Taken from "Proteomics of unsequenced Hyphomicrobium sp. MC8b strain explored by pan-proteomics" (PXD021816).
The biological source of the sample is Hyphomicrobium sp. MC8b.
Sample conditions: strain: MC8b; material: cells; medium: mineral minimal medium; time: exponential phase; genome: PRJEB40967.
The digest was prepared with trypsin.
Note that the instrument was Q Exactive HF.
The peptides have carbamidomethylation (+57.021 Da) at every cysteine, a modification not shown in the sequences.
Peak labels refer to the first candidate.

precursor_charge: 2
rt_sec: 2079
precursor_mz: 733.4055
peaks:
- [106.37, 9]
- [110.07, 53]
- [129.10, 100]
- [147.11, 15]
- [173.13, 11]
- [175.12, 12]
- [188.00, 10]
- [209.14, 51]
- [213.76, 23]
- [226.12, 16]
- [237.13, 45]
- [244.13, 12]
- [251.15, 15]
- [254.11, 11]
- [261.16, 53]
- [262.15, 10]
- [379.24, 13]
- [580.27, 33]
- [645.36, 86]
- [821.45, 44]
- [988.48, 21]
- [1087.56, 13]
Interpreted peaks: y1 +K at 147.11 | y2 +N at 261.16 | y6 at 645.36 | y9 +DID at 988.48 | y10 +V at 1087.56 | b3 +KIH at 379.24 | b7 at 821.45 | y1-H2O at 129.10 | y2-NH3 at 244.13 | int HV-CO at 209.14 | int HV at 237.13 | int IH at 251.15 | immonium H at 110.07
Peptide call: KIHVDIDPSSINK
Match confidence: 0.90
Cleavages seen: 5 of 12